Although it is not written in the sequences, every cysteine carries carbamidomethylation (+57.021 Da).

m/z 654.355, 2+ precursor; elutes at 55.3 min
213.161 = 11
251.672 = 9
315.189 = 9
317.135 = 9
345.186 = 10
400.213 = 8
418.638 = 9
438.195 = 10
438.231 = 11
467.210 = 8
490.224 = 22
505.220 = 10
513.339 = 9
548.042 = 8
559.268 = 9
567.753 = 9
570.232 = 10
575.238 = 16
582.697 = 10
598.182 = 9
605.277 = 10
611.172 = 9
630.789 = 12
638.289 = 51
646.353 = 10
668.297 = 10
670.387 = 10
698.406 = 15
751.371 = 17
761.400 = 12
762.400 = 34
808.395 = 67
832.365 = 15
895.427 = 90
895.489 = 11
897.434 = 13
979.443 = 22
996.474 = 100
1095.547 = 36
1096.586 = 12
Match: VLVTSGLSDFNR - firm
Modified residues: none
Calculated monoisotopic mass: 1306.6881 Da
Matched intensity: 55%
Observed mass: 1306.695 Da
Order taken from the database: V1-L2, S8-R12
Fragment ions:
213.16  b2
490.22  y9-NH3++
638.29  y5
751.37  y6
808.40  y7
895.43  y8
979.44  y9-NH3
996.47  y9
1095.55  y10

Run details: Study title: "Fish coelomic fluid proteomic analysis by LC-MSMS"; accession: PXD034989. Enzyme used for proteolysis: trypsin. Mass spectrometer used: timsTOF Pro.